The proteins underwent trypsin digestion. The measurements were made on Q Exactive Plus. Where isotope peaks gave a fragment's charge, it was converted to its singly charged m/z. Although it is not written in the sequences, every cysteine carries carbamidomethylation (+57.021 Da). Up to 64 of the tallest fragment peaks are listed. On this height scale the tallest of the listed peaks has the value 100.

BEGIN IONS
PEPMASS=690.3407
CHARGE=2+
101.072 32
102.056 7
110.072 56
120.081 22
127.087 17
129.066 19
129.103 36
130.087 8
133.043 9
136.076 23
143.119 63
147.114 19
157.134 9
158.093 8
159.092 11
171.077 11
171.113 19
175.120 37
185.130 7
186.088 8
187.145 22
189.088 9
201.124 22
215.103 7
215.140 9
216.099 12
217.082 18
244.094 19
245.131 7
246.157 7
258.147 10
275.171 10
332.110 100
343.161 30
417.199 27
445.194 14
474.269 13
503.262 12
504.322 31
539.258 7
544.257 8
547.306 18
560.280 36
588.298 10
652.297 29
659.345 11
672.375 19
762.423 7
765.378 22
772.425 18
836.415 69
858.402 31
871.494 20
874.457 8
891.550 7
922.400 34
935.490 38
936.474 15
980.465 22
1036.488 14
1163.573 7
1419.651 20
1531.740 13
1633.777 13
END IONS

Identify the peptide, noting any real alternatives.
TDDIVAIM[Oxidation]TEQK
Reliability: 0.99

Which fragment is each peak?
y1 (147.114), y2 (275.171), y5 (652.297), y6 (765.378), y7 (836.415), y8 (935.490), b2 (217.082), b3 (332.110), b4 (445.194), b5 (544.257), y1-H2O (129.103), y1-NH3 (130.087), y2-NH3 (258.147), y5-CH4SO (588.298), y7-CH4SO (772.425), y8-CH4SO (871.494), a2 (189.088), a4 (417.199), imm. Q (101.072), imm. E (102.056)